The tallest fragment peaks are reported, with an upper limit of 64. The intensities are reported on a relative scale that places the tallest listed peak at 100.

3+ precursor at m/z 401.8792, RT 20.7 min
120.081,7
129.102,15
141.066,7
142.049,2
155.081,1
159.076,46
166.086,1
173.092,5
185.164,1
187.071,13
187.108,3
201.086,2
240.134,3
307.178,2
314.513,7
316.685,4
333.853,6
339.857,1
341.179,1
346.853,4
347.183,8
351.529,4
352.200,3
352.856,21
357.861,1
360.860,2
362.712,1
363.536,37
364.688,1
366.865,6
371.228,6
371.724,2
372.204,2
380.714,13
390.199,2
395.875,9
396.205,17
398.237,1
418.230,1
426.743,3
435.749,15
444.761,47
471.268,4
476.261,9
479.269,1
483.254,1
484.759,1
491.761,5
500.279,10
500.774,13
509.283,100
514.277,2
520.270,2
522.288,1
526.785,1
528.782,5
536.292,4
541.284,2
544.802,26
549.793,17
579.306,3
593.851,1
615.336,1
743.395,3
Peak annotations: {"y(8)++": 509.283, "y(7)++": 444.761, "a(2)": 159.076, "y(9)+++": 363.536, "y(9)++": 544.802, "prec-NH3+++": 396.205, "y(6)++": 380.714, "y(8)-NH3++": 500.774, "b(2)": 187.071, "y(8)-H2O++": 500.279, "y(4)": 476.261, "prec-H2O+++": 395.875, "imm(F)": 120.081, "int. AE-CO": 173.092, "y(9)-NH3++": 536.292, "y(5)++": 316.685, "y(6)-NH3": 743.395, "int. AE": 201.086, "y(6)-NH3++": 372.204, "y(5)-NH3": 615.336, "y(8)+++": 339.857, "y(1)": 166.086, "b(6)++": 364.688}
Peptide call: DAEKQRPRGF
Certainty: 0.99
Other candidates: n/a
Mods: none; Chemical formula: C51H82N18O16; Calculated mass: 1202.6156 Da; Mass error: +0.1 ppm; Backbone bonds with an ion: 7 of 9; Protein match: DAZ-associated protein 1 (DAZAP1, Q96EP5)

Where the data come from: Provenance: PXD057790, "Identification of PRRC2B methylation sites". Species of origin: Homo sapiens. Sample conditions: strain: HEK 293T; extract: chymotrypsin digest. The enzyme used for digestion was chymotrypsin. Instrument: Q Exactive, HCD.